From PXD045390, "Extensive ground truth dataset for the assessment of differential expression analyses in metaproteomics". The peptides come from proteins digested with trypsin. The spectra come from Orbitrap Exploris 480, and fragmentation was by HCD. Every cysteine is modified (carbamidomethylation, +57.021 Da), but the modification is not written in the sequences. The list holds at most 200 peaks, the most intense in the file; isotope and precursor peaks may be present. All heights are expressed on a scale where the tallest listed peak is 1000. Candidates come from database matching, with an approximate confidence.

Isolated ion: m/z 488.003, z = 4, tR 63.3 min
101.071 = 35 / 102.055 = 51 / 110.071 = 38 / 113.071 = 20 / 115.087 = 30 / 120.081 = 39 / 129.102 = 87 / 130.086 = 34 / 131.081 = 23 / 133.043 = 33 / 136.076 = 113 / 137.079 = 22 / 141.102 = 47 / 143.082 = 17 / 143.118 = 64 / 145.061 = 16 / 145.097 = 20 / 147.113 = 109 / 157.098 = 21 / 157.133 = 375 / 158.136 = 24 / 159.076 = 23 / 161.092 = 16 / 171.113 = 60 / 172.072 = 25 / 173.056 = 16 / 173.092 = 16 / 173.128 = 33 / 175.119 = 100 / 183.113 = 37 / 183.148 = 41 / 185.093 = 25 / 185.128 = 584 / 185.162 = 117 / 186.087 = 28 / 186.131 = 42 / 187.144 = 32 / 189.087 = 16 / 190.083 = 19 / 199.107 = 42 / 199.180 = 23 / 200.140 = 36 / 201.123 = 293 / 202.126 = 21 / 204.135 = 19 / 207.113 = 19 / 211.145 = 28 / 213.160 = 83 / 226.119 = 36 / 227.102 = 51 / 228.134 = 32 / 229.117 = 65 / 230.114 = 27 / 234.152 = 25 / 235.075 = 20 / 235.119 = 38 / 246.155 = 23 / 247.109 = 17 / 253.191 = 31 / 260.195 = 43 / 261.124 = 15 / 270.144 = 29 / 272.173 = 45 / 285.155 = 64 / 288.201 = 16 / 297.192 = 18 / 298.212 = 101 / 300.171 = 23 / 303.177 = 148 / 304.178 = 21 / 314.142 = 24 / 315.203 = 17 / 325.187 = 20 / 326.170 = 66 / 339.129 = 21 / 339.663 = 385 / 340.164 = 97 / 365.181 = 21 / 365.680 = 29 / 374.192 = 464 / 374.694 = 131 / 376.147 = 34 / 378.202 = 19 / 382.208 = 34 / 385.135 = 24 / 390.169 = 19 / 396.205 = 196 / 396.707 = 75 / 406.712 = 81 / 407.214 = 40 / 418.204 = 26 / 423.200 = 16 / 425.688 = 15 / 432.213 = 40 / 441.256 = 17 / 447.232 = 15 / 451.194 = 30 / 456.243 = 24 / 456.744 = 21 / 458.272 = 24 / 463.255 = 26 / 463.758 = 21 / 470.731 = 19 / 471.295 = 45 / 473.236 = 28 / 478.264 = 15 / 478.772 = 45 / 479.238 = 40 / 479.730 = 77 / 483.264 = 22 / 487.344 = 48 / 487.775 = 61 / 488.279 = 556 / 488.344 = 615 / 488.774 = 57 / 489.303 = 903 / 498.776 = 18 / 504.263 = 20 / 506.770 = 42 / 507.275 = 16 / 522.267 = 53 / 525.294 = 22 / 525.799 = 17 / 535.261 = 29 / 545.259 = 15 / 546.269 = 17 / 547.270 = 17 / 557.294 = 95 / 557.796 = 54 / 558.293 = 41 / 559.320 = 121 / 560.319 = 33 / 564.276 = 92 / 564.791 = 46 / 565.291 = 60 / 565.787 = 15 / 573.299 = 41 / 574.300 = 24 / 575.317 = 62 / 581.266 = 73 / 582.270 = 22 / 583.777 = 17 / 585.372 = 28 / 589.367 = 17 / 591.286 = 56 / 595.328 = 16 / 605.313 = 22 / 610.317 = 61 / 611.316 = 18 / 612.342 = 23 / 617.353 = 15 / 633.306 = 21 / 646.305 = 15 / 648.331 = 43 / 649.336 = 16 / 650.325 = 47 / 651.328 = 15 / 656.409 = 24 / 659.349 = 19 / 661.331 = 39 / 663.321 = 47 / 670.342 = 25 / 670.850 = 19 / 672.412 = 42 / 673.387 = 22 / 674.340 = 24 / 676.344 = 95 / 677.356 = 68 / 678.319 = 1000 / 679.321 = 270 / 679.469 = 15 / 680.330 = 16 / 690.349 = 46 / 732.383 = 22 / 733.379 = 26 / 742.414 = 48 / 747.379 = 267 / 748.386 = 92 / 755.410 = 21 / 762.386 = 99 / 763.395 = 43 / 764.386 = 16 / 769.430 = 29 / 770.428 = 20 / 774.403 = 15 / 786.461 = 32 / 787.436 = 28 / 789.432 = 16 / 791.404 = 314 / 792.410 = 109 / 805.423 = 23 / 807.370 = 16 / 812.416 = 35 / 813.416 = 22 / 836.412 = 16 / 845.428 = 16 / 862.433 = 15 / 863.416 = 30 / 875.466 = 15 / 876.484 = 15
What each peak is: y1 +R 175.119 | y6++ 378.202 | y7 +G 812.416 | y7++ 406.712 | y8++ +L 463.255 | y9++ +S 506.770 | y10++ +T 557.294 | y12++ +PE 670.342 | y12+++ 447.232 | b2 +LG 171.113 | b3 +N 285.155 | b4 +P 382.208 | b6 +LD 610.317 | b8 +PE 836.412 | y10-CH4SO++ 525.294 | y12-H2O++ 661.331 | b4-NH3 365.181 | b5-NH3 478.264 | b7-NH3 690.349 | a2 143.118 | Imm-E 102.055 | Imm-H 110.071 | y7++ iso1 407.214 | y8++ iso1 463.758 | y9++ iso1 507.275 | y10-CH4SO++ iso1 525.799 | y10++ iso1 557.796 | y10++ iso2 558.293 | b6 iso1 611.316 | y12++ iso1 670.850 | y7 iso1 813.416
Sequence: LGNPLDPETSLGPM[Oxidation]AHKR
P(correct): 0.90
Also possible: n/a
Intensity explained: 9%